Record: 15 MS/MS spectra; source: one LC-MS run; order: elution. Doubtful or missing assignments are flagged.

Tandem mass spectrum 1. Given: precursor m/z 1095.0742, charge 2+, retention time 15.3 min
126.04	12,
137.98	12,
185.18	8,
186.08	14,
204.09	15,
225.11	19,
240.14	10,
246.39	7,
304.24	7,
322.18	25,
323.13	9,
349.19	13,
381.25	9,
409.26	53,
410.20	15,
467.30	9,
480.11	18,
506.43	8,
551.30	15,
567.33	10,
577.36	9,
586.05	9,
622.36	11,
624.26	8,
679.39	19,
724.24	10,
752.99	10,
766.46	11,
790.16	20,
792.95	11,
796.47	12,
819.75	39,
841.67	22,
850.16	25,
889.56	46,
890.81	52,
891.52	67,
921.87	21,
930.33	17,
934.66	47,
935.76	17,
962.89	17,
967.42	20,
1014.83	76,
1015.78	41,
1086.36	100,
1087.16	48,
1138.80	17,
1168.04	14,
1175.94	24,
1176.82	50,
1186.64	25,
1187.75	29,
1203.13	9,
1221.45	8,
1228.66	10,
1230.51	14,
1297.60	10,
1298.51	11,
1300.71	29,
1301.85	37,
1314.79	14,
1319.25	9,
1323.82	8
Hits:
1. ALHSPGPSKQPAEPLGAAMTTK (0.99)
Precursor error: +1.3 ppm | Bond coverage: 11 of 21 | Neutral mass: 2188.134 Da
Peak annotations: 349.19 (y3); 551.30 (y5); 622.36 (y6); 679.39 (y7); 889.56 (y9); 1186.64 (y12); 1314.79 (y13); 890.81 (y18^2); 934.66 (y19^2); 185.18 (b2); 322.18 (b3); 409.26 (b4); 506.43 (b5); 1300.71 (b13); 304.24 (b3-18); 381.25 (a4); 1086.36 (parent-18^2); 410.20 (b4 isotope)

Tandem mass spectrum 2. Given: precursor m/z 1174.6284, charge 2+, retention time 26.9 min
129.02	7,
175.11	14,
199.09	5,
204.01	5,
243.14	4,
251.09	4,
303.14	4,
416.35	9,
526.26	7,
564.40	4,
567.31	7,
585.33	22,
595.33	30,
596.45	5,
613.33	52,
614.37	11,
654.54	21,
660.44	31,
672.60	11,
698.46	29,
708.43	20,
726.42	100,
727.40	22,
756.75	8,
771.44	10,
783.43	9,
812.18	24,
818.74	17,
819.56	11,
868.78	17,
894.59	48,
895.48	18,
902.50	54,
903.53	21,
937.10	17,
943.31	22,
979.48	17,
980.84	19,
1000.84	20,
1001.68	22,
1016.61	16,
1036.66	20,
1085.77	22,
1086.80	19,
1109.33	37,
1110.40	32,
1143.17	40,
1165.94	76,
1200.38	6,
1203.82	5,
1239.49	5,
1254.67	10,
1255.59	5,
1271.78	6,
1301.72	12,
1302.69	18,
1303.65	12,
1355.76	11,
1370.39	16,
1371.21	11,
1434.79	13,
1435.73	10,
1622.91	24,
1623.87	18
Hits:
1. SLSTSHLPGLTTHNNKPFIQR (0.99)
Precursor error: +1.1 ppm | Bond coverage: 12 of 20 | Neutral mass: 2347.242 Da
Peak annotations: 175.11 (y1); 303.14 (y2); 416.35 (y3); 660.44 (y5); 902.50 (y7); 1016.61 (y8); 1254.67 (y10); 1355.76 (y11); 1622.91 (y14); 812.18 (y14^2); 868.78 (y15^2); 937.10 (y16^2); 980.84 (y17^2); 613.33 (b6); 726.42 (b7); 771.44 (y6-17); 595.33 (b6-18); 708.43 (b7-18); 585.33 (a6); 698.46 (a7); 1165.94 (parent-18^2); 596.45 (b6-18 isotope); 614.37 (b6 isotope); 727.40 (b7 isotope); 903.53 (y7 isotope); 1255.59 (y10 isotope); 1623.87 (y14 isotope)

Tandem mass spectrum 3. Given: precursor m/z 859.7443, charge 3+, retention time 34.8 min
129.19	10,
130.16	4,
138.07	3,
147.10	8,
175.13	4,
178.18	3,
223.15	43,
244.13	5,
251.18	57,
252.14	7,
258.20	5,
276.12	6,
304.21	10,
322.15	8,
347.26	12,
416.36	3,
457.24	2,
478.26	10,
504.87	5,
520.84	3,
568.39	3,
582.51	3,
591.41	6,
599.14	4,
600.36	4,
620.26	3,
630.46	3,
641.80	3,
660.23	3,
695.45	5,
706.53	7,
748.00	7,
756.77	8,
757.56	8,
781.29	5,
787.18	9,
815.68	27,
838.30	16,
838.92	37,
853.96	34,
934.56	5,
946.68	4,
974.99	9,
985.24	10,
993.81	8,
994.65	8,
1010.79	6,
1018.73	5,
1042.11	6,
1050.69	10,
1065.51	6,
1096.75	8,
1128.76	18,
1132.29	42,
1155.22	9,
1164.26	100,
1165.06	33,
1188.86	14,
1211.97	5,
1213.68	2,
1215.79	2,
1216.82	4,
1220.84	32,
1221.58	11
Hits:
1. HLAAENRLTEM(ox)ETMQSQLMAEK (0.99)
Precursor error: +3.0 ppm | Bond coverage: 13 of 21 | Neutral mass: 2576.211 Da
Peak annotations: 147.10 (y1); 276.12 (y2); 347.26 (y3); 478.26 (y4); 591.41 (y5); 934.56 (y8); 1065.51 (y9); 1128.76 (y19^2); 1164.26 (y20^2); 1220.84 (y21^2); 251.18 (b2); 322.15 (b3); 568.39 (b10^2); 641.80 (b11^2); 706.53 (b12^2); 1050.69 (b18^2); 129.19 (y1-18); 258.20 (y2-18); 1155.22 (y20-18^2); 304.21 (b3-18); 985.24 (b17-18^2); 223.15 (a2); 853.96 (parent-18^3)

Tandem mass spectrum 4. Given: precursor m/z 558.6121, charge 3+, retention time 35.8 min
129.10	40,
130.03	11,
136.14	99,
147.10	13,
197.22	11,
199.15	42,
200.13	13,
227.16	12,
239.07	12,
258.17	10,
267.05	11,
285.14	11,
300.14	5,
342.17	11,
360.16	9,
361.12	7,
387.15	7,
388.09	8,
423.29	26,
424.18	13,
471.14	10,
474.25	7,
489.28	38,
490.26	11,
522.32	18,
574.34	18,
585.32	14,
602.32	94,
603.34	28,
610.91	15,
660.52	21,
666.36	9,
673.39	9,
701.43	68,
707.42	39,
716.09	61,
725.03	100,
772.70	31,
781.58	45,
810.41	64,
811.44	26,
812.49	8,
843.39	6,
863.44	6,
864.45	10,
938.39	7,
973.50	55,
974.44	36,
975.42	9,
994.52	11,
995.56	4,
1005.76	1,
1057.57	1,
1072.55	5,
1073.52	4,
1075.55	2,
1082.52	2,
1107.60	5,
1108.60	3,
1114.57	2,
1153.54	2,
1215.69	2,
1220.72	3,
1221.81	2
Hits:
1. KSSGEIVYCGQVFEK (0.99)
Precursor error: +0.8 ppm | Bond coverage: 9 of 14 | Neutral mass: 1672.814 Da
Peak annotations: 147.10 (y1); 423.29 (y3); 522.32 (y4); 707.42 (y6); 810.41 (y7); 973.50 (y8); 1072.55 (y9); 360.16 (b4); 489.28 (b5); 602.32 (b6); 701.43 (b7); 864.45 (b8); 129.10 (y1-18); 258.17 (y2-18); 199.15 (b2-17); 285.14 (b3-18); 585.32 (b6-17); 574.34 (a6); 342.17 (b4-18 or b7-18^2); 136.14 (imm(Y)); 490.26 (b5 isotope); 603.34 (b6 isotope); 811.44 (y7 isotope); 974.44 (y8 isotope); 1073.52 (y9 isotope)

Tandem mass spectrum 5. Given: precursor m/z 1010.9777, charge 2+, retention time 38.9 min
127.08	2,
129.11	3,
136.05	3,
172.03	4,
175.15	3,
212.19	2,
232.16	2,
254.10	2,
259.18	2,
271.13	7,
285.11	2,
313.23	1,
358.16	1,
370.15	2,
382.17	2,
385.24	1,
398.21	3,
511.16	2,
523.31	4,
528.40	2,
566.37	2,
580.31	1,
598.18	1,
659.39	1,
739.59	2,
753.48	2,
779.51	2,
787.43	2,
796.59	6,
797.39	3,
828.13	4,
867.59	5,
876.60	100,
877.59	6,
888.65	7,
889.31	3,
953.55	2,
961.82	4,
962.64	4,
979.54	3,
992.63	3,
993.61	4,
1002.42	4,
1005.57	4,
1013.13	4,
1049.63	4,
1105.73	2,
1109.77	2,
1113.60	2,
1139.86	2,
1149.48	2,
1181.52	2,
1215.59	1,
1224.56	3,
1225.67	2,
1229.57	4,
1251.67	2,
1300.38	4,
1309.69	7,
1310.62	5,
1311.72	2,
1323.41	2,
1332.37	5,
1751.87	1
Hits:
1. M(ox)HLLYAVQGQMDEDVQK (0.75)
2. NGVPPYGLGEQNGTNGYQR (0.10)
More than one sequence is compatible with the scan.
Neutral mass: 2019.941 Da
Peak annotations under the best match: 992.63 (y8); 1049.63 (y9); 285.11 (b2); 398.21 (b3); 129.11 (y1-18); 136.05 (imm(Y))

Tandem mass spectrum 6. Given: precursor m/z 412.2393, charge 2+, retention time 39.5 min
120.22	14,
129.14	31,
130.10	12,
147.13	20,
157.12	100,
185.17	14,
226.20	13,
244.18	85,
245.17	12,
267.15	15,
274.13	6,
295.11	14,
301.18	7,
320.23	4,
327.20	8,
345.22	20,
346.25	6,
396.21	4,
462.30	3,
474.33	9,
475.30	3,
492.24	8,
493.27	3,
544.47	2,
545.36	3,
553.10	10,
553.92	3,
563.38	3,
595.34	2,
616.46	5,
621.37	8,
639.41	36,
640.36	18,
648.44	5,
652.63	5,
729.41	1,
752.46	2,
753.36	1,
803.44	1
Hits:
1. AIFFTPK (0.99)
Precursor error: +0.1 ppm | Bond coverage: 6 of 6 | Neutral mass: 822.464 Da
Peak annotations: 147.13 (y1); 244.18 (y2); 345.22 (y3); 492.24 (y4); 639.41 (y5); 320.23 (y5^2); 752.46 (y6); 185.17 (b2); 129.14 (y1-18); 226.20 (y2-18); 327.20 (y3-18); 474.33 (y4-18); 621.37 (y5-18); 462.30 (b4-17); 157.12 (a2); 120.22 (imm(F)); 493.27 (y4 isotope); 640.36 (y5 isotope)

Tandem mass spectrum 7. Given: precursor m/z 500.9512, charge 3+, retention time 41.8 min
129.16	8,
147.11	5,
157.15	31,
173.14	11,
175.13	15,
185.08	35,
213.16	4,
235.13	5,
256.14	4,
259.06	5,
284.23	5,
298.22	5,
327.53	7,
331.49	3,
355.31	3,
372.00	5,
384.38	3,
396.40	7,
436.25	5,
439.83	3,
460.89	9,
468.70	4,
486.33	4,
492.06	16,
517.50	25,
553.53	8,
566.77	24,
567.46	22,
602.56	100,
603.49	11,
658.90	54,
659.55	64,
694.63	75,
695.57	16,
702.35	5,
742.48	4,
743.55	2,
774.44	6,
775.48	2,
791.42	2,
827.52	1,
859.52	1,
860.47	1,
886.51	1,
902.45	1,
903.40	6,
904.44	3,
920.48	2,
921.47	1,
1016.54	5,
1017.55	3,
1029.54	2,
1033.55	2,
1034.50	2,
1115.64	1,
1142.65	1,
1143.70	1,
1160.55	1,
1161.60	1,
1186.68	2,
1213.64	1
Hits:
1. IAIAVLEETTRER (0.99)
Precursor error: +0.7 ppm | Bond coverage: 8 of 12 | Neutral mass: 1499.832 Da
Peak annotations: 175.13 (y1); 791.42 (y6); 396.40 (y6^2); 920.48 (y7); 460.89 (y7^2); 1033.55 (y8); 517.50 (y8^2); 566.77 (y9^2); 602.56 (y10^2); 658.90 (y11^2); 439.83 (y11^3); 694.63 (y12^2); 185.08 (b2); 298.22 (b3); 774.44 (y6-17); 903.40 (y7-17); 1016.54 (y8-17); 157.15 (a2 or y1-18); 775.48 (y6-17 isotope); 904.44 (y7-17 isotope); 921.47 (y7 isotope); 1017.55 (y8-17 isotope); 1034.50 (y8 isotope)

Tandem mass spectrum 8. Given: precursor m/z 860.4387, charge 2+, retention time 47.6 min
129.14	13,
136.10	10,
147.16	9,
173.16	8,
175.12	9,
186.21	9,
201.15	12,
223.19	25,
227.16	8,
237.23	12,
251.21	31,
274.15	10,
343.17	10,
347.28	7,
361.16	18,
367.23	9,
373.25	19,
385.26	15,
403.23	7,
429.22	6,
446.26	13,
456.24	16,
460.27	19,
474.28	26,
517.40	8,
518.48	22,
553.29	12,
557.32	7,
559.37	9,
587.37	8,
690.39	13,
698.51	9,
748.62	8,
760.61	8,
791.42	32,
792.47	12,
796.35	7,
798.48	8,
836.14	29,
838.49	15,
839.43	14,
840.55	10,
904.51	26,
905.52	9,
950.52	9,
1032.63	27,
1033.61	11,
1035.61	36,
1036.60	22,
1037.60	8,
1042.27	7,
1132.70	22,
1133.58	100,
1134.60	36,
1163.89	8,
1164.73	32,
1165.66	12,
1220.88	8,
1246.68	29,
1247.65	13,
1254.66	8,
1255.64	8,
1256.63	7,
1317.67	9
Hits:
1. LSSDAITQITTESPEK (0.99)
Precursor error: +3.2 ppm | Bond coverage: 11 of 15 | Neutral mass: 1718.863 Da
Peak annotations: 147.16 (y1); 373.25 (y3); 460.27 (y4); 690.39 (y6); 791.42 (y7); 904.51 (y8); 1032.63 (y9); 1133.58 (y10); 1246.68 (y11); 1317.67 (y12); 760.61 (y14^2); 201.15 (b2); 403.23 (b4); 474.28 (b5); 587.37 (b6); 129.14 (y1-18); 385.26 (b4-18); 456.24 (b5-18); 798.48 (b8-18); 173.16 (a2); 446.26 (a5); 559.37 (a6); 792.47 (y7 isotope); 905.52 (y8 isotope); 1033.61 (y9 isotope); 1134.60 (y10 isotope); 1247.65 (y11 isotope)

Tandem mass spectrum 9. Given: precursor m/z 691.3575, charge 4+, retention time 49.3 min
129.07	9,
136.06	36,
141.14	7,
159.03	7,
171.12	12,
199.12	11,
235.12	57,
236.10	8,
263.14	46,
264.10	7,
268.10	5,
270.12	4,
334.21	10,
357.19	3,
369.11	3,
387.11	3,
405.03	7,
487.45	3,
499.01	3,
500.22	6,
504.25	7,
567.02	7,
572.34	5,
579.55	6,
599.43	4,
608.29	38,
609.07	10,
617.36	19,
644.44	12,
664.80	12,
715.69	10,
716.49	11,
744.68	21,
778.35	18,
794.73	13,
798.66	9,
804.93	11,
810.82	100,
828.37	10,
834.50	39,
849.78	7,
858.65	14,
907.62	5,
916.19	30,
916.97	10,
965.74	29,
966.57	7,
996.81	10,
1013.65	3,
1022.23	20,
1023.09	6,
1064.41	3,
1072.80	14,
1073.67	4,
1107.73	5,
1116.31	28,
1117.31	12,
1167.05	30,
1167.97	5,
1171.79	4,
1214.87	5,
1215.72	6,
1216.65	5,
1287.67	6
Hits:
1. VYAPTSTLVDQHYANEEKVLVTER (0.99)
Precursor error: +3.1 ppm | Bond coverage: 15 of 23 | Neutral mass: 2761.401 Da
Peak annotations: 405.03 (y3); 504.25 (y4); 617.36 (y5); 716.49 (y6); 1287.67 (y11); 794.73 (y13^2); 858.65 (y14^2); 916.19 (y15^2); 965.74 (y16^2); 1022.23 (y17^2); 1072.80 (y18^2); 715.69 (y18^3); 1116.31 (y19^2); 744.68 (y19^3); 1167.05 (y20^2); 778.35 (y20^3); 810.82 (y21^3); 834.50 (y22^3); 263.14 (b2); 334.21 (b3); 387.11 (y3-18); 599.43 (y5-18); 235.12 (a2); 644.44 (y11^2 or y16^3); 136.06 (imm(Y))

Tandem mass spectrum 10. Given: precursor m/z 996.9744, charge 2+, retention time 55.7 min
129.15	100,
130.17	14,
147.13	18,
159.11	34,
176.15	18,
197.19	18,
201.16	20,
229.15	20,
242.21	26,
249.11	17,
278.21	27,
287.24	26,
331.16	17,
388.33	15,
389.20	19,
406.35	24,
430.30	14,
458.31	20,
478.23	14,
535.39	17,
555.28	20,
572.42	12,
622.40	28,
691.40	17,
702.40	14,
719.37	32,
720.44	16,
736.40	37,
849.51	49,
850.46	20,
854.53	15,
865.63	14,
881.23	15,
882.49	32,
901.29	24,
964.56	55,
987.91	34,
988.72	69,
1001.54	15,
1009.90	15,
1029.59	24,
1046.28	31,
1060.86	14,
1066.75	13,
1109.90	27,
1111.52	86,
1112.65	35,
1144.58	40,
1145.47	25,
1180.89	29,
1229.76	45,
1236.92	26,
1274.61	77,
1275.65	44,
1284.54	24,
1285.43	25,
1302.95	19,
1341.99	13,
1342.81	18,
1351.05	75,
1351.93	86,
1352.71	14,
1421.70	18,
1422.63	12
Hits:
1. KISENFYFDLNSEQMK (0.99)
Precursor error: +2.2 ppm | Bond coverage: 13 of 15 | Neutral mass: 1991.934 Da
Peak annotations: 147.13 (y1); 278.21 (y2); 406.35 (y3); 535.39 (y4); 622.40 (y5); 736.40 (y6); 849.51 (y7); 964.56 (y8); 1111.52 (y9); 1274.61 (y10); 1421.70 (y11); 242.21 (b2); 458.31 (b4); 572.42 (b5); 719.37 (b6); 882.49 (b7); 1029.59 (b8); 1144.58 (b9); 129.15 (y1-18); 388.33 (y3-18); 389.20 (y3-17); 555.28 (b5-17); 702.40 (b6-17); 430.30 (a4); 691.40 (a6); 854.53 (a7); 1001.54 (a8); 987.91 (parent-18^2); 720.44 (b6 isotope); 850.46 (y7 isotope); 1112.65 (y9 isotope); 1145.47 (b9 isotope); 1275.65 (y10 isotope); 1422.63 (y11 isotope)

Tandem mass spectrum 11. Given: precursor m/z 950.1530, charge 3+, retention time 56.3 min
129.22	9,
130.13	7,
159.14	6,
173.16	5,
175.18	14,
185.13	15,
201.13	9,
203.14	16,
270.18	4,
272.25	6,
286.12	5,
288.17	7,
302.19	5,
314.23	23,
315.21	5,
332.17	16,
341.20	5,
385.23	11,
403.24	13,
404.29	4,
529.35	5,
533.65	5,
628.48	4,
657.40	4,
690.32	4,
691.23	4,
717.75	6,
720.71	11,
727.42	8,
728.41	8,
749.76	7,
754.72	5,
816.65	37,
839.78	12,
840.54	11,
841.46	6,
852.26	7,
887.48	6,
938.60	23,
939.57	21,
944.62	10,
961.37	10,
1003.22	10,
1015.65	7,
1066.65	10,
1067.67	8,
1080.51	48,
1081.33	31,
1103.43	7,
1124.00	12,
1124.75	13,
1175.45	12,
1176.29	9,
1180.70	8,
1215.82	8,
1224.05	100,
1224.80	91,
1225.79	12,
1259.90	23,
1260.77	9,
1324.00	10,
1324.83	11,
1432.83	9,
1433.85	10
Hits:
1. TTEAPCSPGSQQTKPGVIQPLAQAWPR (0.99)
Precursor error: +1.2 ppm | Bond coverage: 15 of 26 | Neutral mass: 2847.437 Da
Peak annotations: 175.18 (y1); 272.25 (y2); 529.35 (y4); 657.40 (y5); 728.41 (y6); 938.60 (y8); 1066.65 (y9); 1432.83 (y13); 1003.22 (y18^2); 1080.51 (y20^2); 720.71 (y20^3); 1124.00 (y21^2); 749.76 (y21^3); 1175.45 (y22^2); 1224.05 (y23^2); 839.78 (y24^3); 1324.00 (y25^2); 203.14 (b2); 332.17 (b3); 403.24 (b4); 302.19 (b6^2); 690.32 (b7); 185.13 (b2-18); 314.23 (b3-18); 385.23 (b4-18); 159.14 (imm(W)); 404.29 (b4 isotope); 1067.67 (y9 isotope); 1433.85 (y13 isotope)

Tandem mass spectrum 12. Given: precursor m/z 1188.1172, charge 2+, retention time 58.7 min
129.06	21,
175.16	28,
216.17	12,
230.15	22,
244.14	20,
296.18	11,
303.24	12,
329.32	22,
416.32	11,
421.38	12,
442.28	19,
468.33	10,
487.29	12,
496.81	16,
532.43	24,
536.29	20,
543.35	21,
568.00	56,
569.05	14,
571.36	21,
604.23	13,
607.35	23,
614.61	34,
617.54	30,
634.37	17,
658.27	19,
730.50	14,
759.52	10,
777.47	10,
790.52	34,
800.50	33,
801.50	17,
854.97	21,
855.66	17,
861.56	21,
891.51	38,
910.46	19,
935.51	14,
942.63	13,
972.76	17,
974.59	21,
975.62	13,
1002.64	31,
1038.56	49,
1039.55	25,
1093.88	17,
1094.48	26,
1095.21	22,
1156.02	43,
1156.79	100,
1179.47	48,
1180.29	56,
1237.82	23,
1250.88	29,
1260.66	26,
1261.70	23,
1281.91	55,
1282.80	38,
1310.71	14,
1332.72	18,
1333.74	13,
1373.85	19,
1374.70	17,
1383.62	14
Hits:
1. TKVIESTQDLGNDLAGVM(ox)ALQR (0.99)
Precursor error: +1.5 ppm | Bond coverage: 15 of 21 | Neutral mass: 2374.220 Da
Peak annotations: 175.16 (y1); 303.24 (y2); 416.32 (y3); 487.29 (y4); 634.37 (y5); 790.52 (y7); 861.56 (y8); 974.59 (y9); 1260.66 (y12); 1373.85 (y13); 230.15 (b2); 329.32 (b3); 442.28 (b4); 571.36 (b5); 759.52 (b7); 1002.64 (b9); 543.35 (a5); 1179.47 (parent-18^2); 975.62 (y9 isotope); 1261.70 (y12 isotope); 1374.70 (y13 isotope)

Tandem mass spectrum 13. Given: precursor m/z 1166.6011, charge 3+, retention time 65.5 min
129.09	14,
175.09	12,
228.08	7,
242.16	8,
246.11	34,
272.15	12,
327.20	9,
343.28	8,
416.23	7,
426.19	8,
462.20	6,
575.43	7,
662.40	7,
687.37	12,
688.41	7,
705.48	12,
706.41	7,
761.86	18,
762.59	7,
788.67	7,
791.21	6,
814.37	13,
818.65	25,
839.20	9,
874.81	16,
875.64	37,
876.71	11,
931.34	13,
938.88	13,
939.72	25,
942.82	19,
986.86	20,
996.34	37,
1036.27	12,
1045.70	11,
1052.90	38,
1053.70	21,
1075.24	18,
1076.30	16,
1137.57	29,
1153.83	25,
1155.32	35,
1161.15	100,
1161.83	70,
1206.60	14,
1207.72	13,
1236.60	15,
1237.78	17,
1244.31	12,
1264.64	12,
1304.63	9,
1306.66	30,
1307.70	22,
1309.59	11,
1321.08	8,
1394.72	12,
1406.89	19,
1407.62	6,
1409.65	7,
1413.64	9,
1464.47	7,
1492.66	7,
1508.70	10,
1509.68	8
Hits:
1. TGLATKDGNLHEGDIILKINGTVTENMSLTDAR (0.99)
Precursor error: -0.5 ppm | Bond coverage: 20 of 32 | Neutral mass: 3496.781 Da
Peak annotations: 175.09 (y1); 246.11 (y2); 462.20 (y4); 575.43 (y5); 662.40 (y6); 1137.57 (y10); 1236.60 (y11); 1394.72 (y13); 1508.70 (y14); 875.64 (y16^2); 1264.64 (y23^2); 1321.08 (y24^2); 272.15 (b3); 343.28 (b4); 687.37 (b7); 1237.78 (b12); 1409.65 (b14); 705.48 (b14^2); 761.86 (b15^2); 818.65 (b16^2); 938.88 (b18^2); 228.08 (y2-18); 426.19 (b5-18); 986.86 (b19-18^2); 416.23 (a5); 1036.27 (y19-18^2 or y9); 1052.90 (b20^2 or y29^3); 688.41 (b7 isotope); 1509.68 (y14 isotope)

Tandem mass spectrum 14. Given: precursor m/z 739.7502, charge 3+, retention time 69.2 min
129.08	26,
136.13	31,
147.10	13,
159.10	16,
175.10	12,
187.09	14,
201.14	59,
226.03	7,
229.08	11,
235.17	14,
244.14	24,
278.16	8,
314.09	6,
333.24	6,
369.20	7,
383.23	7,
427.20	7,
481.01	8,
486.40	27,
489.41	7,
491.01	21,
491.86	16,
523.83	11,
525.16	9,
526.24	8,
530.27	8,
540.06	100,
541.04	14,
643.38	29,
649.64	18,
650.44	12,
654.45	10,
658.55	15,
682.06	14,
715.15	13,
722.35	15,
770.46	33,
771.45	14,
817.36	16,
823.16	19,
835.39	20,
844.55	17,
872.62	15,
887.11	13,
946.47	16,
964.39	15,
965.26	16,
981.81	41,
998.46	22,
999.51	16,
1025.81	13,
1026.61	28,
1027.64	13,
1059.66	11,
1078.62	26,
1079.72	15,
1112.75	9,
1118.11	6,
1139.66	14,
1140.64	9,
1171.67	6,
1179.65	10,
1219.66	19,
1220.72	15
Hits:
1. SVSLVKDEPALPPEGELVLPK (0.90)
Precursor error: -0.7 ppm | Bond coverage: 7 of 20 | Neutral mass: 2216.229 Da
Peak annotations: 147.10 (y1); 244.14 (y2); 981.81 (y9); 1078.62 (y10); 540.06 (y10^2); 187.09 (b2); 486.40 (b5); 1026.61 (b10); 1139.66 (b11); 129.08 (y1-18); 369.20 (b4-18); 658.55 (b13-18^2); 872.62 (b17-18^2); 159.10 (a2); 1027.64 (b10 isotope); 1079.72 (y10 isotope); 1140.64 (b11 isotope)

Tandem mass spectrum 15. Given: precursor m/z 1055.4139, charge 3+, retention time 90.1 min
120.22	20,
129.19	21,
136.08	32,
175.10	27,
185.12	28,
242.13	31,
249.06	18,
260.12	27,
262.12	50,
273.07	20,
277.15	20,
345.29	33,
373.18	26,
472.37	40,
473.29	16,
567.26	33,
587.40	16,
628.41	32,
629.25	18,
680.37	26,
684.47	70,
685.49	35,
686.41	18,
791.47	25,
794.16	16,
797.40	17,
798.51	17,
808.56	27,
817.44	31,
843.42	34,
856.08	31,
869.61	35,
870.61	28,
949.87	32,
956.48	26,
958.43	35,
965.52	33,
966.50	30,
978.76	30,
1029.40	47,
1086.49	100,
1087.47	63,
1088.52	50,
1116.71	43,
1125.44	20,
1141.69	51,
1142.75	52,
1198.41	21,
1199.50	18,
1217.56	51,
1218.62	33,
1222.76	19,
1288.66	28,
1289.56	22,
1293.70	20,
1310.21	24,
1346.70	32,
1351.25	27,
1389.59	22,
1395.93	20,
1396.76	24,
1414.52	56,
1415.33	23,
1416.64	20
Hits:
1. M(ox)EGMDDDAEDRMSYLTAMGADYLSCDSR (0.75)
2. MEGMDDDAEDRM(ox)SYLTAMGADYLSCDSR (0.15)
3. MEGM(ox)DDDAEDRMSYLTAMGADYLSCDSR (0.10)
The site of the modification is ambiguous.
Neutral mass: 3163.220 Da
Peak annotations under the best match: 175.10 (y1); 262.12 (y2); 567.26 (y5); 680.37 (y6); 843.42 (y7); 958.43 (y8); 1029.40 (y9); 1086.49 (y10); 1217.56 (y11); 1288.66 (y12); 1389.59 (y13); 1142.75 (y20^2); 277.15 (b2); 1125.44 (b10); 260.12 (b2-17); 965.52 (b17-18^2); 249.06 (a2); 136.08 (imm(Y)); 1087.47 (y10 isotope); 1218.62 (y11 isotope); 1289.56 (y12 isotope)

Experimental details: Organism of origin: Mus musculus. Experimental condition: strain: TX1072 female embryonic stem cell line or derived clone; material: embryonic stem cell nuclear extract; extract: anti-FLAG immunoprecipitation, on-bead digest. Proteins were proteolysed with trypsin. Instrument and fragmentation method: Orbitrap Fusion, HCD. Expect fragment mass errors of up to 0.5 m/z.